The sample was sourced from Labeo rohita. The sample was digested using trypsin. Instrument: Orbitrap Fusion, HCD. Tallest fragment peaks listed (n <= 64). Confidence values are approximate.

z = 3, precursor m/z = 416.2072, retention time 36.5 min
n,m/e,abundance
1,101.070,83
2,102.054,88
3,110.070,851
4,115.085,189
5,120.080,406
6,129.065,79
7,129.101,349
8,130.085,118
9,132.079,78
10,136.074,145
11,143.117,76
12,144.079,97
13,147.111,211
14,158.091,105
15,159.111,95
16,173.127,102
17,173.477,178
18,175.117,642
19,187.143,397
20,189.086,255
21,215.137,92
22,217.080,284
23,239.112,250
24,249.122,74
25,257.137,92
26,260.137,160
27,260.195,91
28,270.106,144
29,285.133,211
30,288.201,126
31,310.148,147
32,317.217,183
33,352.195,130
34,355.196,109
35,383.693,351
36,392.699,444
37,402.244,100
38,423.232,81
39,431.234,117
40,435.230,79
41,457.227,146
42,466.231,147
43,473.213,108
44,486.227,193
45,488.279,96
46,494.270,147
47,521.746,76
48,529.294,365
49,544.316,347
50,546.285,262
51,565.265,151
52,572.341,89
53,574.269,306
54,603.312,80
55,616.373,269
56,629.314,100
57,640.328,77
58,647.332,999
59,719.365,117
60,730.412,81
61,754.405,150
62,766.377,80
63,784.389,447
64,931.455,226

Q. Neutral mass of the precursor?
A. The expression (m/z − 1.00728) × 3 evaluates to 1245.600 Da.

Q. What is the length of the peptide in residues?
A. It has 10 residues.

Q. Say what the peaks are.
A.
| m/z | ion |
|---|---|
| 647.332 | y5 |
| 110.070 | Imm-H |
| 175.117 | y1 |
| 784.389 | y6 |
| 392.699 | y6^2 |
| 120.080 | Imm-F |
| 383.693 | y6-H2O^2 |
| 574.269 | y9^2 |
| 217.080 | internal SE |
| 546.285 | y4 |
| 189.086 | internal SE-CO |
| 239.112 | internal HT |
| 931.455 | y7 |
| 285.133 | internal FH |
| 565.265 | y9-H2O^2 |
| 466.231 | y7^2 |
| 457.227 | y7-H2O^2 |
| 158.091 | y1-NH3 |
| 159.111 | a2 |
| 257.137 | internal FH-CO |
| 102.054 | Imm-E |
| 766.377 | y6-H2O |
| 521.746 | y8-H2O^2 |

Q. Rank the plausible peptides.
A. VSEFHTELER, probability 99%

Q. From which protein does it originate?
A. 26S proteasome non-ATPase regulatory subunit 8 (H4Q32_014270, A0ABQ8LTC4), residues 122 to 131.

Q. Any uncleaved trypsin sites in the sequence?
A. Count: 0.